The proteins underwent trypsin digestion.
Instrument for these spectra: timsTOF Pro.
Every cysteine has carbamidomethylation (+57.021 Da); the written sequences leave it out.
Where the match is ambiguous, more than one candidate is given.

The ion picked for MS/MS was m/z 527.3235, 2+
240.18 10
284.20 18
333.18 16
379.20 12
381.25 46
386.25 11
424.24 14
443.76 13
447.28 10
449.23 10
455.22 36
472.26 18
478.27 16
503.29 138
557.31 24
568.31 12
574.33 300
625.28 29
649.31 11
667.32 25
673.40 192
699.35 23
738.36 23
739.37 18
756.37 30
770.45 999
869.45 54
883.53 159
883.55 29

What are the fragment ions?
503.29 y5; 574.33 y6 +A; 673.40 y7 +V; 770.45 y8 +P; 883.53 y9 +L; 284.20 b3 +AVL; 381.25 b4 +P; 557.31 y6-NH3

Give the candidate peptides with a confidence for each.
AVLPVAGLGTR (confident)

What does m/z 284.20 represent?
At m/z 284.20: b3, corresponding to the first 3 residues (AVL), charge 1+.

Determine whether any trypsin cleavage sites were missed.
None.